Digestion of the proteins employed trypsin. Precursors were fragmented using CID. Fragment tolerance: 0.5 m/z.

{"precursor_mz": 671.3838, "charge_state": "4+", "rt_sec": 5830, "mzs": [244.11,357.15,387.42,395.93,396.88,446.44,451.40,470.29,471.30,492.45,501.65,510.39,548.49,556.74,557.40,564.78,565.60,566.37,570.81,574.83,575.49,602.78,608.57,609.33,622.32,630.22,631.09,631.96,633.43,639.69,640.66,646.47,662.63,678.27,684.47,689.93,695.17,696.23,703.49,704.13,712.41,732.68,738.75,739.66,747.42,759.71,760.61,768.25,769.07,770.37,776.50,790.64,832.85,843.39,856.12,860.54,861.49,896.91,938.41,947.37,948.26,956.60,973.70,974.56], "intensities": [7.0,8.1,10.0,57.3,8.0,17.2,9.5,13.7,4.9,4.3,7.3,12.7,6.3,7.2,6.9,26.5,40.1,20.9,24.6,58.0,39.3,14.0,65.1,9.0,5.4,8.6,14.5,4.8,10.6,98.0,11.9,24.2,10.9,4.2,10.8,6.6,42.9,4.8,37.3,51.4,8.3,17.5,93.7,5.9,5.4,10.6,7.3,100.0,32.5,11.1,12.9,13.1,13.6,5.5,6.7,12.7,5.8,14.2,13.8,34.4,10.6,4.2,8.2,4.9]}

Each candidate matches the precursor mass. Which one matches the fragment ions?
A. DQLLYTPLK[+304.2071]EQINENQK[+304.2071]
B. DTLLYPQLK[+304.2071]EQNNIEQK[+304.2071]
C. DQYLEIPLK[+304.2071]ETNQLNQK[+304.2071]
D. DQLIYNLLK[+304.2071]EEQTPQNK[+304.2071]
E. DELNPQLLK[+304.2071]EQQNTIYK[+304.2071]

DQLIYNLLK[+304.2071]EEQTPQNK[+304.2071], listed as D. Looking at matched b and y ions, we get 9 for A, 4 for B, 10 for C, 27 for D and 5 for E.

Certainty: very strong, 99%
Assigned peaks:
ion	m/z
b2	244.11
b3	357.15
y4^2	395.93
y5^2	446.44
y1	451.40
b4	470.29
b4 isotope	471.30
y6^2	510.39
y2	565.60
y9^3	570.81
y7^2	574.83
y10^3	608.57
b5	633.43
y8^2	639.69
b9^2	703.49
y13^3	738.75
b6	747.42
b10^2	768.25
y14^3	776.50
y4	790.64
b11^2	832.85
b7-NH3	843.39
b7	860.54
b7 isotope	861.49
b12^2	896.91
b13^2	947.37
b8-NH3	956.60
b8	973.70
b8 isotope	974.56